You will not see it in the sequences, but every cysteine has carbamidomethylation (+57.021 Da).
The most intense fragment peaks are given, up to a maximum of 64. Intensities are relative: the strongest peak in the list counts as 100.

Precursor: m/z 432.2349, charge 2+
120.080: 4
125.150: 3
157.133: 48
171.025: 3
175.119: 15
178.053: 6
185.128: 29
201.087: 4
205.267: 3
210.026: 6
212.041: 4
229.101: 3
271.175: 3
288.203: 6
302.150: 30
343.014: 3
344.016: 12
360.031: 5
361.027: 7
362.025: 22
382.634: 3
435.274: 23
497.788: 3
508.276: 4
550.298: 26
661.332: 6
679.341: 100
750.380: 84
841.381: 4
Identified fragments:
m/z 175.119: y_1+
m/z 288.203: y_2+
m/z 435.274: y_3+
m/z 550.298: y_4+
m/z 679.341: y_5+
m/z 750.380: y_6+
m/z 185.128: b_2+
m/z 271.175: y_2-NH3+
m/z 661.332: y_5-H2O+
m/z 157.133: a_2+
m/z 201.087: internal AE
m/z 120.080: immonium F
Interpretation: LAEDFLR (confidence 0.99)
Molecular formula: C39H62N10O12
Share of listed intensity explained: 74%
Cleavages seen: 6 of 6
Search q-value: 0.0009
Protein's organism: Homo sapiens
Precursor neutral mass: 862.455 Da
Cleavage: one end was not made by the enzyme
Order not fixed by the main ion series: none

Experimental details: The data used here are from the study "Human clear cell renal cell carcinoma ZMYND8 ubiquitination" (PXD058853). The biological source of the sample is Homo sapiens. Sample details: strain: HEK293T; material: cell lysate immunoprecipitate; genotype: overexpression of tagged ZMYND8, ubiquitin and SPOP. Digestion protease: trypsin. Tandem mass spectra were obtained on LTQ Orbitrap Elite. Multiply charged fragments may be listed at their singly charged m/z, since the data were charge-deconvoluted.